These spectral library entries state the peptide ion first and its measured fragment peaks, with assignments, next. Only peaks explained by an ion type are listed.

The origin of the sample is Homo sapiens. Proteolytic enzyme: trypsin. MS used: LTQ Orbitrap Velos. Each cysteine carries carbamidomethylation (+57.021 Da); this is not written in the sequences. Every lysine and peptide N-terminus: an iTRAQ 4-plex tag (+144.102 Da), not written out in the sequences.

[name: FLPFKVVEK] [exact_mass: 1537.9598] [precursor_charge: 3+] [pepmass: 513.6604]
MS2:
120.081;0.054 (immonium F)
145.108;0.247 (whole tag)
264.182;0.058 (a1)
291.215;0.332 (y1)
292.177;0.156 (b1)
402.247;0.064 (y2-H2O)
405.262;0.077 (b2)
420.259;0.133 (y2)
445.798;0.114 (y5 2+)
461.296;0.139 (b5 2+)
510.827;0.070 (b6 2+)
517.325;0.108 (int. PFK)
519.328;0.299 (y3)
558.855;0.024 (y7-H2O 2+)
560.364;0.020 (b7 2+)
567.860;1.000 (y7 2+)
616.393;0.066 (int. PFKV)
618.396;0.173 (y4)
624.402;0.226 (y8 2+)
630.412;0.028 (int. LPFK)
715.464;0.043 (int. PFKVV)
844.501;0.037 (int. PFKVVE)
890.593;0.030 (y5)
1134.711;0.034 (y7)
$$$$
Certainty: 0.99